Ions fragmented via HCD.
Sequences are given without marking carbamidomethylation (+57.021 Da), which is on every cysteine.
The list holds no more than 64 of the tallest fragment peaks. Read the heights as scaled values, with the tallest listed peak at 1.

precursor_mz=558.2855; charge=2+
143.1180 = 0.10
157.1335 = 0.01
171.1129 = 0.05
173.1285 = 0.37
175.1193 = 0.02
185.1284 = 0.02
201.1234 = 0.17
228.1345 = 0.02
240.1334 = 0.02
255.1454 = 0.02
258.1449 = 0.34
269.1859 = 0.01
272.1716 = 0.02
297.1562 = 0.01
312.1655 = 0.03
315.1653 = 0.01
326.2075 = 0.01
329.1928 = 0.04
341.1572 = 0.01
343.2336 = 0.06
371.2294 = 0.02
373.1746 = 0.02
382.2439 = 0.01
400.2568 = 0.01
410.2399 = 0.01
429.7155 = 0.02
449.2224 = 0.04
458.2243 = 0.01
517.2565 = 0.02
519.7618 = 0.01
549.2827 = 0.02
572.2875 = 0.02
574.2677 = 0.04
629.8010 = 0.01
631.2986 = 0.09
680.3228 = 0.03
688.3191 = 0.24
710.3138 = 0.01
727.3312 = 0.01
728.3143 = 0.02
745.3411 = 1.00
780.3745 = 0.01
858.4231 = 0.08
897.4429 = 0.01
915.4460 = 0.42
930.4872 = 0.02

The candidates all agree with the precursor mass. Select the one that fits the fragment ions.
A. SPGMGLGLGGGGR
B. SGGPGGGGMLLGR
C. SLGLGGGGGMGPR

C, peptide SLGLGGGGGMGPR. b and y ion matches: 1 for A, 1 for B and 15 for C.

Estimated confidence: 99%
Assignments: 143.1180 -> LG-CO internal, 171.1129 -> LG internal, 173.1285 -> a2, 175.1193 -> y1, 201.1234 -> b2, 228.1345 -> GLG internal, 240.1334 -> b3-H2O, 255.1454 -> y2-NH3, 258.1449 -> b3, 272.1716 -> y2, 312.1655 -> y3-NH3, 329.1928 -> y3, 343.2336 -> a4, 371.2294 -> b4, 373.1746 -> y9++, 410.2399 -> b5-H2O, 429.7155 -> y10++, 458.2243 -> y11++, 517.2565 -> y5, 549.2827 -> p-H2O++, 631.2986 -> y7, 688.3191 -> y8, 728.3143 -> y9-NH3, 745.3411 -> y9, 858.4231 -> y10, 915.4460 -> y11